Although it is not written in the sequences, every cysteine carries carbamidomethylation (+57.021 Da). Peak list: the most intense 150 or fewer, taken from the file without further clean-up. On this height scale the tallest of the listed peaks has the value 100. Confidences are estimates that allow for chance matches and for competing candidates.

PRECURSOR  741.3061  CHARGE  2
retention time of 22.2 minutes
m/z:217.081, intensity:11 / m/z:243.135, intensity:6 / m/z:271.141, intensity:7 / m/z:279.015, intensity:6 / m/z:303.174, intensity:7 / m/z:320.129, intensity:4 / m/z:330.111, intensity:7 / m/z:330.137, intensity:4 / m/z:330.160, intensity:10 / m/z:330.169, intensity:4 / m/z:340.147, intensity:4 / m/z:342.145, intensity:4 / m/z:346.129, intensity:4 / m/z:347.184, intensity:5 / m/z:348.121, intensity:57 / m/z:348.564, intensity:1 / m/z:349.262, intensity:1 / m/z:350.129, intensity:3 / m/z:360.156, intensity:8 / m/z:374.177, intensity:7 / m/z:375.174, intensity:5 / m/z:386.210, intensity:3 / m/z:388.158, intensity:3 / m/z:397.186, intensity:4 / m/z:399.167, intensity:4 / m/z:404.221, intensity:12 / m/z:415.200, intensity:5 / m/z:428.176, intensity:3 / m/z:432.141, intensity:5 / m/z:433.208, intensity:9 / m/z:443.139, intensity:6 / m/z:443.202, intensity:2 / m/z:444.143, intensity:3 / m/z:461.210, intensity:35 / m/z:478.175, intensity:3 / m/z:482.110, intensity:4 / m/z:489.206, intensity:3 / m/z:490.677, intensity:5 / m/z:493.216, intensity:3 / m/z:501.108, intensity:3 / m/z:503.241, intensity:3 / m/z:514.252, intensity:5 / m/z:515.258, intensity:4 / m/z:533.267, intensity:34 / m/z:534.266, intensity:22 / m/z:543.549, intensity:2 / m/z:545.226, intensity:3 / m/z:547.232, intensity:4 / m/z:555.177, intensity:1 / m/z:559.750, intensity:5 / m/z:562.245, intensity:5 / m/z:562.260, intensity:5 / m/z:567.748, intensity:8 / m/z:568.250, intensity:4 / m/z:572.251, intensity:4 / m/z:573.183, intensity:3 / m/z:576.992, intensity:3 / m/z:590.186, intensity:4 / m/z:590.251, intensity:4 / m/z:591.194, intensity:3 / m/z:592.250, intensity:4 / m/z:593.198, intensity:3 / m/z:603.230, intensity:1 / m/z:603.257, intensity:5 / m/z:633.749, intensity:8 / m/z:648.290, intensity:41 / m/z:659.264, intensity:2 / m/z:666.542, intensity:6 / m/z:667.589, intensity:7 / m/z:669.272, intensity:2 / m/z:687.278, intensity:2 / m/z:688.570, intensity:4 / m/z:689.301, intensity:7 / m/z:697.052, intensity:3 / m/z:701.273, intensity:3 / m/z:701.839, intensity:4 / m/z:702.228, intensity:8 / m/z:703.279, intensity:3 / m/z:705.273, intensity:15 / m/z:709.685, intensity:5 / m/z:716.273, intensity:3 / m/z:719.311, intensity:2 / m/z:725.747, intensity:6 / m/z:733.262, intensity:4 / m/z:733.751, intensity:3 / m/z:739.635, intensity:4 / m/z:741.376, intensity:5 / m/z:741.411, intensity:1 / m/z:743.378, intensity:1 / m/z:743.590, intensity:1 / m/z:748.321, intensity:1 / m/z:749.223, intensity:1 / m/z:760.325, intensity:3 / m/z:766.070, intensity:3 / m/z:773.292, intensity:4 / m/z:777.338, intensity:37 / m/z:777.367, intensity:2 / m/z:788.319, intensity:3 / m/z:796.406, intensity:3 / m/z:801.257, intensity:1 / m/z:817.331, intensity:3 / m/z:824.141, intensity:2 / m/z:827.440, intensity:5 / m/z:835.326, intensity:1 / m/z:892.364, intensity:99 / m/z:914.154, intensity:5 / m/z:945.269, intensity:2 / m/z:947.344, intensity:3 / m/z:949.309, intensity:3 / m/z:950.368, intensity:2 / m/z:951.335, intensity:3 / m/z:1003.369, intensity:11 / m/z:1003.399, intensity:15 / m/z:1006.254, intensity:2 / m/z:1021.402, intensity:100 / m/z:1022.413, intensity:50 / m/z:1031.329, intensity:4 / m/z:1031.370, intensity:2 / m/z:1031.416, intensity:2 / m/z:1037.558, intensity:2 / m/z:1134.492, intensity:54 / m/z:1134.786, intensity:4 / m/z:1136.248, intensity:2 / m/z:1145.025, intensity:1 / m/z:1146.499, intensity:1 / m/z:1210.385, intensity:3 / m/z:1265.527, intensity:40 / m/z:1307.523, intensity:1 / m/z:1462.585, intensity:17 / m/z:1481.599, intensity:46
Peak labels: y3 +GAR = 303.174, y4 +T = 404.221, y5 +E = 533.267, y6 +D = 648.290, y7 +E = 777.338, y8 +D = 892.364, y9 +E = 1021.402, y10 +I = 1134.492, y10^2 = 567.748, y11 +M = 1265.527, b2 +TD = 217.081, b3 +M = 348.121, b4 +I = 461.210, b5 +E = 590.251, b6 +D = 705.273, y4-H2O = 386.210, y9-H2O = 1003.399, b3-H2O = 330.111, b4-H2O = 443.202, a3 = 320.129, a4 = 433.208, parent = 1481.599, int(IE) = 243.135, int(DMI) = 360.156, y5 M+1 = 534.266, y10^2 M+1 = 568.250, y9 M+1 = 1022.413
Rank 1: TDMIEDEDETGAR (50%); or TDMLEDEDETGAR (50%)
The I/L forms fit the peaks equally well.
Measured neutral mass: 1480.598 Da

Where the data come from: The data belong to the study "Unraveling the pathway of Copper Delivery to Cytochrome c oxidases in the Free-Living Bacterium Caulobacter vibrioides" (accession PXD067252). The biological source of the sample is Caulobacter vibrioides NA1000. The sample: strain: NA1000; material: whole cells. The sample was digested using trypsin. MS/MS acquired on timsTOF Pro.